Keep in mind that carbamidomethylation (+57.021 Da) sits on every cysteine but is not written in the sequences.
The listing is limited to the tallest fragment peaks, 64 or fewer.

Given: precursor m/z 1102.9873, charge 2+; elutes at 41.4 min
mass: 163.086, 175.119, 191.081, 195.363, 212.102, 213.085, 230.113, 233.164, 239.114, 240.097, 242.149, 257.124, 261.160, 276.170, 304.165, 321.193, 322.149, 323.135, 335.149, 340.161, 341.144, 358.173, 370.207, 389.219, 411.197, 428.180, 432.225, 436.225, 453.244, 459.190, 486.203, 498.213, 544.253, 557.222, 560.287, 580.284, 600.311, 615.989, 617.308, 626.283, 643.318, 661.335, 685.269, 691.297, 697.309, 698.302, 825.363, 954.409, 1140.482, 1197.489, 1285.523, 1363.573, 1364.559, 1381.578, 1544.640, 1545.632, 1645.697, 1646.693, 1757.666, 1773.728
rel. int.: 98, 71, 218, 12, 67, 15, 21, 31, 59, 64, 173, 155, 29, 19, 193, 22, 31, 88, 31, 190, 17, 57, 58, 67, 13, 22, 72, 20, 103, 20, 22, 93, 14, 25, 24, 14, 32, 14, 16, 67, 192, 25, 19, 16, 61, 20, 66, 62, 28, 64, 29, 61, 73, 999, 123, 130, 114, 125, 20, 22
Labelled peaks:
  175.12 y1 +R
  335.15 y2 +C
  498.21 y3 +Y
  697.31 y5 +AQ
  825.36 y6 +Q
  954.41 y7 +E
  1140.48 y9 +GE
  1197.49 y10 +G
  1381.58 y12 +PS
  691.30 y12²⁺
  1544.64 y13 +Y
  1645.70 y14 +T
  1773.73 y15 +Q
  191.08 b1 +[Carbamyl]-F
  304.17 b2 +I
  432.23 b3 +Q
  560.29 b4 +Q
  661.34 b5 +T
  1364.56 y12-NH3
  643.32 b5-H2O
  1363.57 b12-NH3
  163.09 a1
  276.17 a2
  212.10 internal QT-H2O
  230.11 internal QT
  242.15 internal IQ
  257.12 internal QQ
  340.16 internal QQT-H2O
  358.17 internal QQT
  370.21 internal IQQ
  428.18 internal PSGGE
  557.22 internal PSGGEE
  1545.63 y13 13C
  1646.69 y14 13C
Sequence: [Carbamyl]-FIQQTYPSGGEEQAQYCR
Estimated probability: 0.99
Competing matches: none found
Mods: carbamylation on the N-terminus
Calculated monoisotopic mass: 2203.9593 Da
Mass error: +0.3 ppm
Explained intensity: 81%
Backbone bonds with an ion: 14 of 17
Protein's organism: Homo sapiens
Measured neutral mass: 2203.960 Da

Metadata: The specimen is from Homo sapiens. Conditions of this sample: material: lung tissue; clinical group: lung squamous cell carcinoma tumor; method: label-free LC-MS/MS, Q Exactive, basic reversed-phase fractionation; fraction: bRPLC fraction 11. Proteins were cut into peptides with trypsin. Acquired with HCD fragmentation.